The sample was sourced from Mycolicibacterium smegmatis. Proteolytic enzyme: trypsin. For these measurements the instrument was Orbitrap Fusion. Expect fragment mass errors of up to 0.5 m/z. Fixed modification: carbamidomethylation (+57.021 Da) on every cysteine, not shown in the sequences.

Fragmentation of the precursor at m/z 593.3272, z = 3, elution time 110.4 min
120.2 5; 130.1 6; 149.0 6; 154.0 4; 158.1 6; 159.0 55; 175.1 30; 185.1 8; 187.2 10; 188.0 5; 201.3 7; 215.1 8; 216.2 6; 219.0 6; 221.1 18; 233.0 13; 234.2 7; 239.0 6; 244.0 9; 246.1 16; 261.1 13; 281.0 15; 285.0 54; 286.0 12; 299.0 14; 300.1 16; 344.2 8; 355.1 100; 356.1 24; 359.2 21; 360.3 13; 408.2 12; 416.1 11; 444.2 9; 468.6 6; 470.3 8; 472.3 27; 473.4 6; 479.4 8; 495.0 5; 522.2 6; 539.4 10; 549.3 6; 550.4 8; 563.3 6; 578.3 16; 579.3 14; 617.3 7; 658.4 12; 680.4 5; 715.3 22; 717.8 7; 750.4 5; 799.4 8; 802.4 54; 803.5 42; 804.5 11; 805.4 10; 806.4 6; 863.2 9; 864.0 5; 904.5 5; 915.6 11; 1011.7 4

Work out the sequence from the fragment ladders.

The precursor appears at m/z 593.3272 with charge 3+; its neutral mass is 1776.960 Da.

y fragments, read from the C-terminus, starting with one water and one proton (19.018):
y1 175.1: +156.1 = R
y2 246.1: +71.0 = A
y3 359.2: +113.1 = L/I
y4 472.3: +113.1 = L/I
y5 658.4: +186.1 = W
y6 715.3: +56.9 = G
y7 802.4: +87.1 = S
y8 915.6: +113.2 = L/I
Intact peptide (MH+) less the final y ion: 862.4 = unidentified residues

b ions in order from the N-terminus, measured from a proton (1.007):
b2 261.1: +260.1 = possibly E + M, or F + L/I, or L/I + M(+15.99), or P + Y (order not shown)
b3 408.2: +147.1 = a gap consistent with F, or M(+15.99)
b4 479.4: +71.2 = A
b5 578.3: +98.9 = V
b7 750.4: +172.1 = possibly A + T, or D + G (order not shown)

Given the precursor mass, the b ion at 750.4 and the y ion at 915.6 break bonds that are 113.0 apart: L/I

Reading, N- to C-terminus: (260.1 Da)(147.1 Da)AV(172.1 Da)LLSGWLLAR (unresolved stretches are given as masses). Any L could be I.

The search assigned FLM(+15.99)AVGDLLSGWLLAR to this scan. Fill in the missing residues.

260.1 Da is FL, whose residues add up to 260.152.
147.1 Da is M(+15.99), whose residues add up to 147.035.
172.1 Da is GD, whose residues add up to 172.048.
Whole peptide: calculated 1776.960 Da, measured 1776.960.

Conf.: 99%
Peak identities: 159.0 = imm(W); 802.4 = y7; 175.1 = y1; 472.3 = y4; 715.3 = y6; 359.2 = y3; 246.1 = y2; 578.3 = b5; 261.1 = b2; 658.4 = y5; 408.2 = b3; 915.6 = y8; 479.4 = b4; 617.3 = b6-H2O; 158.1 = y1-NH3; 473.4 = y4 13C; 750.4 = b7